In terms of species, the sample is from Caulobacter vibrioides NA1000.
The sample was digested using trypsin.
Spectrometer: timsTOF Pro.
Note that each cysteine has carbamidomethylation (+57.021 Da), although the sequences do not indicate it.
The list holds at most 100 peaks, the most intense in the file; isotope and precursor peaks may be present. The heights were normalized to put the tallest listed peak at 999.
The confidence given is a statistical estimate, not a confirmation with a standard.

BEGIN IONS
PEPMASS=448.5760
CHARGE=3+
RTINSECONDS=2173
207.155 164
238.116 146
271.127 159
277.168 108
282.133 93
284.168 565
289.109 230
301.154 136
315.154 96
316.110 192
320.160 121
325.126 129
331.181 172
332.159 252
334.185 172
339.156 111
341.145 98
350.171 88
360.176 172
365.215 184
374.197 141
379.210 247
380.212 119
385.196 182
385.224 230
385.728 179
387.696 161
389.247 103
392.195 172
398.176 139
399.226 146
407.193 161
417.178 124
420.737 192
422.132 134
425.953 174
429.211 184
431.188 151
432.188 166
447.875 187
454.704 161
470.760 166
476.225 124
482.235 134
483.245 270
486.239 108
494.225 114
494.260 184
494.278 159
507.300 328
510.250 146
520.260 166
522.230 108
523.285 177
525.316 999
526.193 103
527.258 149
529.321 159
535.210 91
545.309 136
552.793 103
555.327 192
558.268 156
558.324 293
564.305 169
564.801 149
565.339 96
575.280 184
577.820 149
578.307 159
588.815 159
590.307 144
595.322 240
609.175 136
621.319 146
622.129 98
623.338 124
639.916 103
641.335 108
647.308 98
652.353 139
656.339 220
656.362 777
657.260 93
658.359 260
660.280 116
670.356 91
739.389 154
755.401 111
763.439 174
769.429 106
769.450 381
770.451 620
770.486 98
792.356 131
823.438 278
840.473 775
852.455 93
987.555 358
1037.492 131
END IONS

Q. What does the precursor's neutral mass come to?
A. Mass (neutral) 1342.706 Da, computed as (m/z − 1.00728) × 3.

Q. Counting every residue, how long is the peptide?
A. 12 residues long.

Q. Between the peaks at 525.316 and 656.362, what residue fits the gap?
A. The distance between the peaks is 131.046, which fits the residue mass of methionine (M), 131.040.

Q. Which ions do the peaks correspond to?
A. y2 +HK (284.168), y4 +QL (525.316), y5 +M (656.362), y6 +L (769.429), y6²⁺ (385.224), y7 +A (840.473), y7²⁺ (420.737), y8 +F (987.555), y8²⁺ (494.278), y10²⁺ +TT (595.322), b6 (575.280), y4-H2O (507.300), y7-NH3 (823.438), b3-H2O (238.116), b5-H2O (486.239), b7-H2O (670.356), b11-H2O²⁺ (590.307), int TFA (320.160), int TTF-H2O (332.159), int TTF (350.171), int QLH (379.210), int MQLH (510.250), int QLH M+1 (380.212), y6²⁺ M+1 (385.728)

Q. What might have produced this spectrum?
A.
- GPTTFALMQLHK, 99%

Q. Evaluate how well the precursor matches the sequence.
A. Computed m/z 448.5762, giving -0.4 ppm error.

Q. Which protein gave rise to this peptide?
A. YceI/cytochrome b561 periplasmic protein (CCNA_03502, A0A0H3CF39), residues 39 to 50.